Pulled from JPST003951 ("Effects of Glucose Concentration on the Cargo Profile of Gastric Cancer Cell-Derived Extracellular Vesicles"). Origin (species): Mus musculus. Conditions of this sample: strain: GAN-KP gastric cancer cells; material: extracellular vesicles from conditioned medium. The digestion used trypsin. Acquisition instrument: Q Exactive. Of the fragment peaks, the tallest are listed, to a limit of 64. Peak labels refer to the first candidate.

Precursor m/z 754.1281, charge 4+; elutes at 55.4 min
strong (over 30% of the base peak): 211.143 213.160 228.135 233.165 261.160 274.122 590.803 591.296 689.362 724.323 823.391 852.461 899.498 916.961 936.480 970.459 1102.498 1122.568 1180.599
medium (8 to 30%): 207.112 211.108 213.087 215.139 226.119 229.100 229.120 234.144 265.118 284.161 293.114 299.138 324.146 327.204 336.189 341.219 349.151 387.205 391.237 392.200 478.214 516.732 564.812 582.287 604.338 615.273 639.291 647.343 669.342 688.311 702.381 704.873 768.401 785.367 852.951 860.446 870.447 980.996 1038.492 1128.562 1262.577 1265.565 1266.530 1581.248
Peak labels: 234.14 is y2 | 299.14 is y5-H2O++ | 327.20 is internal-VLN | 341.22 is internal-LNL | 392.20 is b7-H2O++ | 478.21 is y4 | 582.29 is y11-NH3++ | 590.80 is y11++ | 615.27 is y5 | 647.34 is y12++ | 688.31 is b6 | 785.37 is y7 | 970.46 is y9 | 1038.49 is b10-CH4SO | 1102.50 is b10 | 1180.60 is y11 | 1265.57 is b11
Potential peptides:
  KPPMM(ox)SIDDAYEVLNLPIGQGLHDESK: 0.45
  KPPM(ox)MSIDDAYEVLNLPIGQGLHDESK: 0.45
The fragments leave the site open.
Source protein: DnaJ heat shock protein family (Hsp40) member C13 (Dnajc13, D4AFX7)
Taxon: Mus musculus
Precursor neutral mass: 3012.483 Da